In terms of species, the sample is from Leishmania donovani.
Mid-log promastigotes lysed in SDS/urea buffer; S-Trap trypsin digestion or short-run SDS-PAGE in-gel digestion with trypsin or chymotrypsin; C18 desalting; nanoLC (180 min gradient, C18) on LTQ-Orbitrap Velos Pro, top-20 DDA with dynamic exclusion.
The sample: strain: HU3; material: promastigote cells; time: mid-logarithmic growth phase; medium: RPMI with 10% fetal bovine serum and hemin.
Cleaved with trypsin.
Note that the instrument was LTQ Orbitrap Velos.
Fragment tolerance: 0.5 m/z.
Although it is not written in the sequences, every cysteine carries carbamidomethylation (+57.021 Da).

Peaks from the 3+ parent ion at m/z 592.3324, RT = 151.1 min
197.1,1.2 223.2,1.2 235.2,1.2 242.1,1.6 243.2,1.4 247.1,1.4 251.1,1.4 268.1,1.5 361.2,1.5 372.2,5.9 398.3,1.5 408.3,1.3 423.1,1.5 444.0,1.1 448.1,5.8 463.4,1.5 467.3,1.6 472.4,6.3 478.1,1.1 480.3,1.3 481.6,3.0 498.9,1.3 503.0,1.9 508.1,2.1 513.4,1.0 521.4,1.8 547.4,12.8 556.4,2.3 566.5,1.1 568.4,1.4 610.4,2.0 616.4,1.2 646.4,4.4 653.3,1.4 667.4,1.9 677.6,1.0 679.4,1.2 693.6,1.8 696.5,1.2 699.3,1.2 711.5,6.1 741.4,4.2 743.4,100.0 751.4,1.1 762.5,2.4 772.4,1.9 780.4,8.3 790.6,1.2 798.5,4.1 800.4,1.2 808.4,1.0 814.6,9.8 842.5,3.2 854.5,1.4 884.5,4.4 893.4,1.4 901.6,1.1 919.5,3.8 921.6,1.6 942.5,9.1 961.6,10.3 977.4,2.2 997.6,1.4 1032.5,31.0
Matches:
* IHFVLTSYAPVVSAE[Methyl]K (confidence 85%)
Molecular formula: C84H131N19O23
Calculated monoisotopic mass: 1773.9665 Da
Matched intensity: 71%
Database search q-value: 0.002
Precursor neutral mass: 1773.975 Da
Order taken from the database: I1-T6, S13-K16
Peak labels: 448.1 is y4, 547.4 is y5, 646.4 is y6, 743.4 is y7, 372.2 is y7++, 814.6 is y8, 977.4 is y9, 711.5 is b6, 798.5 is b7, 961.6 is b8, 481.6 is b8++, 1032.5 is b9, 780.4 is b7-H2O, 472.4 is b8-H2O++, 556.4 is b10-H2O++